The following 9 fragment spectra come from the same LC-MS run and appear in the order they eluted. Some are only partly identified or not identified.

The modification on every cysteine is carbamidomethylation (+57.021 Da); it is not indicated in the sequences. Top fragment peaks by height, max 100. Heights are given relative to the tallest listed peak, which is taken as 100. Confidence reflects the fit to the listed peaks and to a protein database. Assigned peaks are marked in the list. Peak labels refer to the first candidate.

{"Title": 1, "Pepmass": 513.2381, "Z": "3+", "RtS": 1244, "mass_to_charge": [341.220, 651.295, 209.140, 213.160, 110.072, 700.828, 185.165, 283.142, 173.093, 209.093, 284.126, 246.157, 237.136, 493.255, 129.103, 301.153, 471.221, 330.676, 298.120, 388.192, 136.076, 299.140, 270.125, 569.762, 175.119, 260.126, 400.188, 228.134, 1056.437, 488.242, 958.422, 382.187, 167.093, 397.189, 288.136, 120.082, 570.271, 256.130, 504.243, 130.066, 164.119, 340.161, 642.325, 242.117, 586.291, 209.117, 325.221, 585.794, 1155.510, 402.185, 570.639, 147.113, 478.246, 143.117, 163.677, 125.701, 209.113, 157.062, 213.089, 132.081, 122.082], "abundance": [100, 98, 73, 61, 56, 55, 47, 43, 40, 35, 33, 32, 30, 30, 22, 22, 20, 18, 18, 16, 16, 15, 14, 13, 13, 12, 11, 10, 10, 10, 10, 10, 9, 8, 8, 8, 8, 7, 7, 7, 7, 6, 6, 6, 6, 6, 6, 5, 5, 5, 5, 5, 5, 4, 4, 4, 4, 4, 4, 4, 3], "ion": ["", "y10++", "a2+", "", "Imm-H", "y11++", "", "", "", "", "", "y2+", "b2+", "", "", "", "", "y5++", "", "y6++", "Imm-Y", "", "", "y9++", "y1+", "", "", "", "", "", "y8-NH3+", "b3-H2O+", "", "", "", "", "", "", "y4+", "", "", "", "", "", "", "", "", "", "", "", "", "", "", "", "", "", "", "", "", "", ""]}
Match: HVYYAEDREEAR
How sure: 99%
Modifications: none
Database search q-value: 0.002

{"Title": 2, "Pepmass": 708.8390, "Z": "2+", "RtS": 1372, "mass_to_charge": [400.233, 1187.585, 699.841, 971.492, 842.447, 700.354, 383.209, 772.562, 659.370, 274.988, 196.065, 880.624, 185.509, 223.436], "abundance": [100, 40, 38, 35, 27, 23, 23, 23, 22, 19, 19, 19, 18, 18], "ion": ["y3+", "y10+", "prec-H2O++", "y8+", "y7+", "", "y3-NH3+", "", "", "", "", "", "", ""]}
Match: QTSEENNTLPQR
How sure: 90%
Modifications: none
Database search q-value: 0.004

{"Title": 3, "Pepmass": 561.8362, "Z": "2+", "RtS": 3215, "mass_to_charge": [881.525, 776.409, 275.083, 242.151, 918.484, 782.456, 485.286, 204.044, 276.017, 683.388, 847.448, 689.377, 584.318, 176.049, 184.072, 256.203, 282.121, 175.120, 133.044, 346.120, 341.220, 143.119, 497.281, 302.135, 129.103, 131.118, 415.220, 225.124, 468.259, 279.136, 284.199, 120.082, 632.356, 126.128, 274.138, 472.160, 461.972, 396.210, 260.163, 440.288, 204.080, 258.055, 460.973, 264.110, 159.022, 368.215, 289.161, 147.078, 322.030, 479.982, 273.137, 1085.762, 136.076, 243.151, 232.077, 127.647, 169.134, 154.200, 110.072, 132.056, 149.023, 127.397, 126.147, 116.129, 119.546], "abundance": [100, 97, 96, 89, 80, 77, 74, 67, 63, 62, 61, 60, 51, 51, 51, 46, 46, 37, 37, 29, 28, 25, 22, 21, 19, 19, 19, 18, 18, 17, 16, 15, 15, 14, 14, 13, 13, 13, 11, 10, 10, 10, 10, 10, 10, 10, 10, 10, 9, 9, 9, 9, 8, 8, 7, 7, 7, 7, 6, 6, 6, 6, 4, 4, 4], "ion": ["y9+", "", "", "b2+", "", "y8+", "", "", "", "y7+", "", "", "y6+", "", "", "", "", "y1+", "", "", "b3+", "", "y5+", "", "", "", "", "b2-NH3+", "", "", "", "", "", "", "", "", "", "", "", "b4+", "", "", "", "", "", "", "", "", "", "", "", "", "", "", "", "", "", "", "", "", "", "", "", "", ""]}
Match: IQVVVSPPGAR
How sure: 99%
Modifications: none
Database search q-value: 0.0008

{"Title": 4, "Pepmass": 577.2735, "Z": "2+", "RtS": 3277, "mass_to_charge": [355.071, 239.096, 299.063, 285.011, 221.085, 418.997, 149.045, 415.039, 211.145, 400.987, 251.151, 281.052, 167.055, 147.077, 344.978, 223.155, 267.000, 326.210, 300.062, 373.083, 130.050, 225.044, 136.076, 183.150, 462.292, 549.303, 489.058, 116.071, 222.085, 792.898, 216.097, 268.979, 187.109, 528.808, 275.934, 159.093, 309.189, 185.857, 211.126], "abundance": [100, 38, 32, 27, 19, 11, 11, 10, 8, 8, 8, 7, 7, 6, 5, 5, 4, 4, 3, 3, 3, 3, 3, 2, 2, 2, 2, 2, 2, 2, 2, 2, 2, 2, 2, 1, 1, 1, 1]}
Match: unassigned

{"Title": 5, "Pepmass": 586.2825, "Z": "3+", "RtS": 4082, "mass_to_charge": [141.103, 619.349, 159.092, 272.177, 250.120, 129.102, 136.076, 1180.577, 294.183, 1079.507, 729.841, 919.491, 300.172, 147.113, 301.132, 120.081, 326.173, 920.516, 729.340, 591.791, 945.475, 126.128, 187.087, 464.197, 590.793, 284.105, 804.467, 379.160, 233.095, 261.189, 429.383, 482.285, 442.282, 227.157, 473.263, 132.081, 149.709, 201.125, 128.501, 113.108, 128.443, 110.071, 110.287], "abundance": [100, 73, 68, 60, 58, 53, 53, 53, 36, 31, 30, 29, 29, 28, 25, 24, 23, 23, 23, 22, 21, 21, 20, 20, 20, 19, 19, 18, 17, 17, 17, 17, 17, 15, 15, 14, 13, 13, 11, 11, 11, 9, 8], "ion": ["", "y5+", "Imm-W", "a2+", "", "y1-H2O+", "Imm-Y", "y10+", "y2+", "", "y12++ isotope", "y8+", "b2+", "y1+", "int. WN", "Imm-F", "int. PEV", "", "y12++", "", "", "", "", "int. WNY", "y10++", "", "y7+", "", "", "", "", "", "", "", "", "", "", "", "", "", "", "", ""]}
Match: IWNYTCDGKPEVFK
How sure: 99%
Modifications: only the fixed ones
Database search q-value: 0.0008

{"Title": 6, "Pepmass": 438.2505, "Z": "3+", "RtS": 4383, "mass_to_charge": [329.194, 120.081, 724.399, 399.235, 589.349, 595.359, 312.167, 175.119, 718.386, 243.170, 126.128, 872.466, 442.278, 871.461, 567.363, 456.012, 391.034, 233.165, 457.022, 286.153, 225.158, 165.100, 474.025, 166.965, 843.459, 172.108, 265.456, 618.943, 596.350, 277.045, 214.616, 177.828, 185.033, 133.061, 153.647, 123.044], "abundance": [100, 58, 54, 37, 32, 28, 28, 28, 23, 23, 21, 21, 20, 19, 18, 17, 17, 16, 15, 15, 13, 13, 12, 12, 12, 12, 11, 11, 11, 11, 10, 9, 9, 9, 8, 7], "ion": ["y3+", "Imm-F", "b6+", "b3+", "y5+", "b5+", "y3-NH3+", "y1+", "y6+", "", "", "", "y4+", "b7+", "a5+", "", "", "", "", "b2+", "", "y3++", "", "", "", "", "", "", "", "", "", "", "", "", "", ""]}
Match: ERIPVEFLPGR
How sure: 99%
Modifications: none
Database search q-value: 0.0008

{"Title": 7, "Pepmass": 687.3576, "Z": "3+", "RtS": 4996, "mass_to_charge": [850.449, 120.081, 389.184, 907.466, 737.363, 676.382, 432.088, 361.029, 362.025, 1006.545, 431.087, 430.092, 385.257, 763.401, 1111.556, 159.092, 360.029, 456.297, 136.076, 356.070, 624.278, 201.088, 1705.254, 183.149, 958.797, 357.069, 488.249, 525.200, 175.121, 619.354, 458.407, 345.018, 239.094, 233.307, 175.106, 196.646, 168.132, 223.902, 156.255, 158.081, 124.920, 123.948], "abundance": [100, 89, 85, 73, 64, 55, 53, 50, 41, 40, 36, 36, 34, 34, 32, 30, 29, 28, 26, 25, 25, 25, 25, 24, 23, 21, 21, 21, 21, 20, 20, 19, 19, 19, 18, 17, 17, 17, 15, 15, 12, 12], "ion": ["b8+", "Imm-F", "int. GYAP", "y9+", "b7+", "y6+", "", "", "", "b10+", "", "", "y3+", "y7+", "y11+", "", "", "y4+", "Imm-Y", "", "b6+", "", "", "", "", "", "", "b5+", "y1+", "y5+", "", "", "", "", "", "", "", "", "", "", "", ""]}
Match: SQDHGVLLVGFGSSGYAPIR
How sure: 99%
Modifications: none
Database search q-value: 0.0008

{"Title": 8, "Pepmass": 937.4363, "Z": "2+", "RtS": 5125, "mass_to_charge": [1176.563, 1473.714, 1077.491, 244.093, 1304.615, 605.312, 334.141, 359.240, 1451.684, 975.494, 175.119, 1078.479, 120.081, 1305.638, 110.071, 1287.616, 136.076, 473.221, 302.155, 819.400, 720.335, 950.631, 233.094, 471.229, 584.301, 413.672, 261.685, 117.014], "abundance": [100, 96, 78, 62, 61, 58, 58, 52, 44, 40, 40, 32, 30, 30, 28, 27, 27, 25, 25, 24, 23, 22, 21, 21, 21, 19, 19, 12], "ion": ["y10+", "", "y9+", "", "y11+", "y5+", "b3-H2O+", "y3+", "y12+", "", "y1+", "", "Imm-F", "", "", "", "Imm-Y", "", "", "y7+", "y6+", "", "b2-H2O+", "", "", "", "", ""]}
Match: YSTAFQVEEVDMDALR
How sure: 99%
Modifications: none
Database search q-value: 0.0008

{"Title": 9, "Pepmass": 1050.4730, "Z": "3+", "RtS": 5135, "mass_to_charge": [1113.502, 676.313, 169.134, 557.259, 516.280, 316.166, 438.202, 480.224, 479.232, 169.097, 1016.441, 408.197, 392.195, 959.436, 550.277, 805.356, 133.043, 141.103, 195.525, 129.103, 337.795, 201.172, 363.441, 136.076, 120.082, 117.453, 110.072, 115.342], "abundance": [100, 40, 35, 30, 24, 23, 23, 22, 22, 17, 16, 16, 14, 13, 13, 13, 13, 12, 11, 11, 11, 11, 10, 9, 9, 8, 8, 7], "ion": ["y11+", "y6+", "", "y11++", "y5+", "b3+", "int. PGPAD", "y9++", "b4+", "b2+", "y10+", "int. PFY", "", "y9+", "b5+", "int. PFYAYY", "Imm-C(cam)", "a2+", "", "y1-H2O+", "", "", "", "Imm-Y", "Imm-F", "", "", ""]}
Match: APFYAYYKDFDIEGCPVPGPADCPANSK
How sure: 90%
Modifications: only the fixed ones
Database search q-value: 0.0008

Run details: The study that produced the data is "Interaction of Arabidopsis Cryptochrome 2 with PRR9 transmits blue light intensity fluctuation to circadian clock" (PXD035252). Organism(s): Arabidopsis thaliana. Two-week-old PRR9:PRR9-GFP seedlings, 5 h blue light; GFP-Trap immunoprecipitation, on-bead trypsin digestion; 20 cm EASY-Spray C18 nanoLC, 75 min gradient; Orbitrap Fusion Lumos DDA with HCD; Proteome Discoverer 2.4 with phosphorylation as variable modification. Experimental condition: genotype: PRR9:PRR9-GFP transgenic; material: seedlings; treatment: blue light 40 µmol m-2 s-1; time: 5 h blue light from ZT0 (ZT5); medium: MS medium with 3% sucrose; extract: GFP-Trap immunoprecipitation of PRR9-GFP, on-bead trypsin digest. Proteins were cut into peptides with trypsin. Fragmentation: HCD; instrument: Orbitrap Fusion Lumos.